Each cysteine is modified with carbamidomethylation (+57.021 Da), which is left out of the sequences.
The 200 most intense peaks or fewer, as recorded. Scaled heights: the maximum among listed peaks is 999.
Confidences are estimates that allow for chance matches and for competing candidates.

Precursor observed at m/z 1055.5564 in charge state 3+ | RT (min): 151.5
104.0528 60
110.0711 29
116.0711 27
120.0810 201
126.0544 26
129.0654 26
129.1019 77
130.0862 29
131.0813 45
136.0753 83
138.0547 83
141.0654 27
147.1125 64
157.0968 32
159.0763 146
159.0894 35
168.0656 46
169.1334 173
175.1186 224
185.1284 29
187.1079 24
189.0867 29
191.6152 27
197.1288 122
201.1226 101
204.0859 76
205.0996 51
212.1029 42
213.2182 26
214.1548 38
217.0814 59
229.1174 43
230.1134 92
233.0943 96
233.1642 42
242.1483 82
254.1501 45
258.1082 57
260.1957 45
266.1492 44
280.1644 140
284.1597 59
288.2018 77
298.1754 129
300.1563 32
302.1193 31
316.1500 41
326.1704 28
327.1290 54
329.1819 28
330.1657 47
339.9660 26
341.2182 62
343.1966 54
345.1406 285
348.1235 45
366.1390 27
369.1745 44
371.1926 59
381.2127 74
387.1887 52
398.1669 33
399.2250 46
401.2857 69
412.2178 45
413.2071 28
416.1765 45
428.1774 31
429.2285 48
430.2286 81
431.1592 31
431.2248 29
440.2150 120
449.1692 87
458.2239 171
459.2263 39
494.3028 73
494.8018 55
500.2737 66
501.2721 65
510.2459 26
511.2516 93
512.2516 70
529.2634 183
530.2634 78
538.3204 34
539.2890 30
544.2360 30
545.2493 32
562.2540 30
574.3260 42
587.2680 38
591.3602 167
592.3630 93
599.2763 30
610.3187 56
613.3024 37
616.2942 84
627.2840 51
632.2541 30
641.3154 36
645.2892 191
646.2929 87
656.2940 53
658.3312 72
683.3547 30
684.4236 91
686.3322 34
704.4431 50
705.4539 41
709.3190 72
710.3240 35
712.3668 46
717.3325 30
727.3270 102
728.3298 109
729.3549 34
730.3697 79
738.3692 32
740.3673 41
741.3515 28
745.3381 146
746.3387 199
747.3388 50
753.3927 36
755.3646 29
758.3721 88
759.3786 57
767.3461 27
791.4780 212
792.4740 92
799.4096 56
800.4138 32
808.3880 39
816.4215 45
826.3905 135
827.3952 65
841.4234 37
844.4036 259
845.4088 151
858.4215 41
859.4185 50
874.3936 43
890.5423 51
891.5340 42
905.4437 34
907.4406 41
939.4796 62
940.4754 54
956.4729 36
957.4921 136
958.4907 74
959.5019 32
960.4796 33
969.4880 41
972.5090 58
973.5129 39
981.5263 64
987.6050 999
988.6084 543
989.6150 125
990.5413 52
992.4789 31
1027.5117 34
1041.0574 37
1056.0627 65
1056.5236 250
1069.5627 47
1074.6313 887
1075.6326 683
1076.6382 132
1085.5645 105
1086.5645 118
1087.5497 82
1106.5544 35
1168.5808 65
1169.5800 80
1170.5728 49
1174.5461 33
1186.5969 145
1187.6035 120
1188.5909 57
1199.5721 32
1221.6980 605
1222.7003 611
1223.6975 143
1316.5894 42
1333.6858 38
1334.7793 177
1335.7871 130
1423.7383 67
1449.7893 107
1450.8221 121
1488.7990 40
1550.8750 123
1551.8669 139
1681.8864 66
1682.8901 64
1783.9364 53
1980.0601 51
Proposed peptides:
1. SAADIASEVLQTPVTMTDLFSPVSIW(+3.99)LLR, 0.90
PTMs: oxidation to kynurenine on W26
Chemical formula: C142H230N34O45S
Mass error: -0.0 ppm
Share of listed intensity explained: 69%
Protein's organism: Mus musculus
Precursor neutral mass: 3163.647 Da
Order taken from the database: S1-A2, Q11-T12, P13-T15
Annotated peaks:
104.0528,Imm-M
120.0810,Imm-F
131.0813,a2
141.0654,b2-H2O
159.0763,b2
159.0894,Imm-W
169.1334,int. PV-CO
175.1186,y1
185.1284,int. IA
187.1079,int. VS
189.0867,int. SE-CO
197.1288,int. PV
201.1226,int. VT
205.0996,int. TM-CO
212.1029,b3-H2O
214.1548,int. LQ-CO
217.0814,int. SE
229.1174,int. DI
230.1134,b3
233.0943,int. TM
242.1483,int. LQ
258.1082,int. AAD
266.1492,int. SPV-H2O
280.1644,int. TPV-H2O
284.1597,int. SPV
288.2018,y2
298.1754,int. TPV
300.1563,int. ADI
316.1500,int. SEV
327.1290,b4-H2O
330.1657,int. TDL
341.2182,int. VLQ
343.1966,int. LQT
345.1406,b4
348.1235,int. MTD
371.1926,int. AADI
387.1887,int. DIAS
399.2250,int. TPVT
401.2857,y3
430.2286,a5
440.2150,b5-H2O
449.1692,int. TMTD
458.2239,b5
459.2263,b5 M+1
494.3028,y8++
494.8018,y8++ M+1
511.2516,b6-H2O
529.2634,b6
530.2634,int. PVTMT
574.3260,y4-NH3
591.3602,y4
592.3630,y4 M+1
616.2942,b7
645.2892,int. PVTMTD
646.2929,int. PVTMTD M+1
704.4431,y5
727.3270,b8-H2O
745.3381,b8
791.4780,y6
826.3905,b9-H2O
827.3952,b9-H2O M+1
844.4036,b9
845.4088,b9 M+1
890.5423,y7
939.4796,b10-H2O
940.4754,b10-H2O M+1
957.4921,b10
958.4907,b10 M+1
959.5019,b10 M+2
981.5263,y17-NH3++
987.6050,y8
988.6084,y8 M+1
989.6150,y8 M+2
1074.6313,y9
1075.6326,y9 M+1
1076.6382,y9 M+2
1168.5808,b12-H2O
1169.5800,b12-NH3
1186.5969,b12
1187.6035,b12 M+1
1221.6980,y10
1222.7003,y10 M+1
1223.6975,y10 M+2
1334.7793,y11
1335.7871,y11 M+1
1449.7893,y12
1550.8750,y13
1551.8669,y13 M+1
1681.8864,y14
1682.8901,y14 M+1

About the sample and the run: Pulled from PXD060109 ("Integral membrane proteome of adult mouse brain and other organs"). Sample species: Mus musculus. Recorded for this sample: genotype: wild type; material: kidney; extract: integral membrane fraction (carbonate-extracted); time: adult. Digestion was done with trypsin.